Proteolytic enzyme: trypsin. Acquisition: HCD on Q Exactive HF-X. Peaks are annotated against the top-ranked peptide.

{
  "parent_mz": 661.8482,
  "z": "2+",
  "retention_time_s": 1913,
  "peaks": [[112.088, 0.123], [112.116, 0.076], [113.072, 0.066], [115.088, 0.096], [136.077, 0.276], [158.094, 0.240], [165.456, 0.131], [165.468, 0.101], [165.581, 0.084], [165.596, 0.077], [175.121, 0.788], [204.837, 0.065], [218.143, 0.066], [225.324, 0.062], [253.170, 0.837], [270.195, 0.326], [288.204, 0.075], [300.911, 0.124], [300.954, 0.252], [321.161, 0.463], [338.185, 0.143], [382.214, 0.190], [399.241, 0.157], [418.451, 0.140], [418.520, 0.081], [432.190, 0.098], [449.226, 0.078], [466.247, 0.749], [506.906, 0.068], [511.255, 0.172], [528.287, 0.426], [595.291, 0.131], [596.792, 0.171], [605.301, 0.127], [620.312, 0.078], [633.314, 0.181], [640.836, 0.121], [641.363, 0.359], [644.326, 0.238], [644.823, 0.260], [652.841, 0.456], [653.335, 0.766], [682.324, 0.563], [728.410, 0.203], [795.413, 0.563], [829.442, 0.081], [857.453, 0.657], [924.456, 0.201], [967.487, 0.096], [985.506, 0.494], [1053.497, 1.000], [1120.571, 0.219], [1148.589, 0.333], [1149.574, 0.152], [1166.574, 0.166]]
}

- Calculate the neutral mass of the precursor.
  1321.682 Da, obtained as 2 × (m/z − 1.00728).

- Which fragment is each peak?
  175.12 y1; 338.19 y2; 466.25 y3; 595.29 y4; 682.32 y5; 795.41 y6; 924.46 y7; 1053.50 y8; 605.30 y9 2+; 270.20 b2; 399.24 b3; 528.29 b4; 641.36 b5; 728.41 b6; 857.45 b7; 985.51 b8; 1148.59 b9; 158.09 y1-NH3; 321.16 y2-NH3; 449.23 y3-NH3; 596.79 y9-NH3 2+; 253.17 b2-NH3; 382.21 b3-NH3; 511.26 b4-NH3; 967.49 b8-H2O; 1120.57 a9; 652.84 prec-H2O 2+; 653.34 prec-NH3 2+; 112.09 imm. R-NH3; 136.08 imm. Y

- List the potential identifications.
  LREEISEQYR
Reliability: 0.99

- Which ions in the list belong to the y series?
  y1, y2, y3, y4, y5, y6, y7, y8 and y9.